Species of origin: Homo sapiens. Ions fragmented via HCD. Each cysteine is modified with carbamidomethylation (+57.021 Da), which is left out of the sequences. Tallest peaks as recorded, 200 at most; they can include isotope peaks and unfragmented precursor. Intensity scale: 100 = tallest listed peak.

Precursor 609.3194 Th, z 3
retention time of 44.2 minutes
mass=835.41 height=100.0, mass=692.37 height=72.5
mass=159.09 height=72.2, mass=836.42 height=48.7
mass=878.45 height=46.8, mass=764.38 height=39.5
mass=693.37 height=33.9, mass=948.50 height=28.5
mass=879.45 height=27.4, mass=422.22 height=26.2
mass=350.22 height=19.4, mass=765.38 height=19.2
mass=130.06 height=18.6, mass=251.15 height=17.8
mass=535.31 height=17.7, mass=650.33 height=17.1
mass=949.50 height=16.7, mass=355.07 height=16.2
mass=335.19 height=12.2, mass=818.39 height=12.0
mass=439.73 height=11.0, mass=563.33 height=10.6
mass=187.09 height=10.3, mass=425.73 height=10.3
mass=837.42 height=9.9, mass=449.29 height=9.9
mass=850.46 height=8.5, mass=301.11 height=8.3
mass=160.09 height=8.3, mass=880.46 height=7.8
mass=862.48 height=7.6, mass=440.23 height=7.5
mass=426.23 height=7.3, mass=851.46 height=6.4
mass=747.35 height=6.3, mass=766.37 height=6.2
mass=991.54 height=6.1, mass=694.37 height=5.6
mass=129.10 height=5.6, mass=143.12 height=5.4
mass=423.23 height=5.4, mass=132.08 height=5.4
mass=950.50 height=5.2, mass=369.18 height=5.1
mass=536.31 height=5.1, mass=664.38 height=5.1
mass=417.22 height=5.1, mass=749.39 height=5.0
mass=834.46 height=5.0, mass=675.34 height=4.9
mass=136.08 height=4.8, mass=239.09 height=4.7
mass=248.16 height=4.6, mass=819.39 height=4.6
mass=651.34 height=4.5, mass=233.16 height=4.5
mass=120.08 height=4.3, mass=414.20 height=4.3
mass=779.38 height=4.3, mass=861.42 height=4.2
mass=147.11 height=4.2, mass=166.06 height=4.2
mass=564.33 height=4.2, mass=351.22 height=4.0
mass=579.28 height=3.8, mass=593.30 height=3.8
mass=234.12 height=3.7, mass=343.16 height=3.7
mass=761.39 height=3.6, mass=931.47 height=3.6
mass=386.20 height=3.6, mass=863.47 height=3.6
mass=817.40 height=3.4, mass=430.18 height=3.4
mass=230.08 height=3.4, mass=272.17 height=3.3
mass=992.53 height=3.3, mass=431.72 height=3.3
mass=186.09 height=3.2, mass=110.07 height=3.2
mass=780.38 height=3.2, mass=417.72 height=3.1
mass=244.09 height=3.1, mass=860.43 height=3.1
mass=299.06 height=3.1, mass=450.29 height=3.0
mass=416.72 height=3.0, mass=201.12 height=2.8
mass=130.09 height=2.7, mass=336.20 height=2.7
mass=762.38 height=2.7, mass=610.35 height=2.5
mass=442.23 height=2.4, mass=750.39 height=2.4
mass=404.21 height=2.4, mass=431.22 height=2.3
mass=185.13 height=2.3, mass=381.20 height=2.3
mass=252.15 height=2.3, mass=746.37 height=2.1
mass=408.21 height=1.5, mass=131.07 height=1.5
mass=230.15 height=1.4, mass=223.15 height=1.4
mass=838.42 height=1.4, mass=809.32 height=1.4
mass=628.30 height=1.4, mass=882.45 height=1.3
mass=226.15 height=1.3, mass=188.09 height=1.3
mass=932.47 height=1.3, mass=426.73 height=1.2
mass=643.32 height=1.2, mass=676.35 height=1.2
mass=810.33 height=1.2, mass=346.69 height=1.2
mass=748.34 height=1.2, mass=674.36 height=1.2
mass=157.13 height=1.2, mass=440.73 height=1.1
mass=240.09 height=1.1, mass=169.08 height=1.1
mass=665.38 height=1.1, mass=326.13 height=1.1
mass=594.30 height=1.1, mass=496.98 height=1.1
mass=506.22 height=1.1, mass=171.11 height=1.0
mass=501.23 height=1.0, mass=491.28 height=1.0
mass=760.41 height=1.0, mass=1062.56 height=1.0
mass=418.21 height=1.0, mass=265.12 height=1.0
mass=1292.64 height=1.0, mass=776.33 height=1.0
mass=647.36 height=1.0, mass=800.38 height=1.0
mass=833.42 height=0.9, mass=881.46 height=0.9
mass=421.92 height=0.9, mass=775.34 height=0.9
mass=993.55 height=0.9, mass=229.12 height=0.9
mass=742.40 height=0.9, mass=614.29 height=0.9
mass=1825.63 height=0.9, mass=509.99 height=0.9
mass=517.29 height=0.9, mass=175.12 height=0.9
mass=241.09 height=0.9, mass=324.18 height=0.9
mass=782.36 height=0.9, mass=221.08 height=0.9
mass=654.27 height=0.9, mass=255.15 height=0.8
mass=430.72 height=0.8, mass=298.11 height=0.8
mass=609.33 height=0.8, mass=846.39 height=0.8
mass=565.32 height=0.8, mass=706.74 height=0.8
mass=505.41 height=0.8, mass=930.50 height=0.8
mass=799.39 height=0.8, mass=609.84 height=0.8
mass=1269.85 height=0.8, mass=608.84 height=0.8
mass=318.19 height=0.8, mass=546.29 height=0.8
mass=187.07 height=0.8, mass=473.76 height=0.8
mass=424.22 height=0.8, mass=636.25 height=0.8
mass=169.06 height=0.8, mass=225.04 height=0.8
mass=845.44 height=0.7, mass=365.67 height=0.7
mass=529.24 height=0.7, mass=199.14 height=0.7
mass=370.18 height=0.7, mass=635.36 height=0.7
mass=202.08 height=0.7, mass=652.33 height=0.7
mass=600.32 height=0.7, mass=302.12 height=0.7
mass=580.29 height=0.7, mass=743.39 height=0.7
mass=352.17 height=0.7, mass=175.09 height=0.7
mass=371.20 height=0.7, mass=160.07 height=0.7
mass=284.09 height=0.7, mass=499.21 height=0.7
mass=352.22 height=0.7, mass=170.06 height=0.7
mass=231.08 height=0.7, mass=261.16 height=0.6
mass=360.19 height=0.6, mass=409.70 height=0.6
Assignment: IHVVNEWIANDISSTK
Reliability: 99%
Molecular formula: C81H128N22O26; Mass error: -0.4 ppm; Share of listed intensity explained: 77%; Order not shown by the fragments: I1-H2
Assigned peaks: y(1) at 147.11, y(2) at 248.16, y(3) at 335.19, y(4) at 422.22, y(5) at 535.31, y(6) at 650.33, y(7) at 764.38, y(8) at 835.41, y(8)²⁺ at 418.21, y(9) at 948.50, b(2) at 251.15, b(3) at 350.22, b(4) at 449.29, b(5) at 563.33, b(6) at 692.37, b(6)²⁺ at 346.69, b(7) at 878.45, b(7)²⁺ at 439.73, b(8) at 991.54, b(9) at 1062.56, y(1)-H2O at 129.10, y(1)-NH3 at 130.09, y(2)-H2O at 230.15, y(4)-H2O at 404.21, y(5)-H2O at 517.29, y(7)-H2O at 746.37, y(7)-NH3 at 747.35, y(8)-H2O at 817.40, y(8)-NH3 at 818.39, y(9)-NH3 at 931.47, b(6)-H2O at 674.36, b(6)-NH3 at 675.34, b(7)-H2O at 860.43, b(7)-NH3 at 861.42, b(7)-H2O²⁺ at 430.72, b(7)-NH3²⁺ at 431.22, a(2) at 223.15, a(6) at 664.38, a(7) at 850.46, int IA-CO at 157.13, int IA at 185.13, int AN at 186.09, int VV at 199.14, int IS at 201.12, int ND-CO at 202.08, int DI at 229.12, int ND at 230.08, int NE at 244.09, int AND at 301.11, int VNE at 343.16, int IAND at 414.20, int VVNE at 442.23, int VNEW at 529.24, imm. H at 110.07, imm. W at 159.09, imm. W isotope at 160.09, int ND isotope at 231.08, b(2) isotope at 252.15, int AND isotope at 302.12, b(3) isotope at 351.22, y(4) isotope at 423.23, b(7)²⁺ isotope at 440.23, b(7)²⁺ 2nd isotope at 440.73, b(4) isotope at 450.29, y(5) isotope at 536.31, b(5) isotope at 564.33, y(6) isotope at 651.34, a(6) isotope at 665.38, b(6)-NH3 isotope at 676.35, b(6) isotope at 693.37, b(6) 2nd isotope at 694.37, y(7) isotope at 765.38, y(8)-NH3 isotope at 819.39, y(8) isotope at 836.42, y(8) 2nd isotope at 837.42, y(8) 3rd isotope at 838.42, a(7) isotope at 851.46, b(7) isotope at 879.45, b(7) 2nd isotope at 880.46, b(7) 3rd isotope at 881.46, y(9)-NH3 isotope at 932.47, y(9) isotope at 949.50, y(9) 2nd isotope at 950.50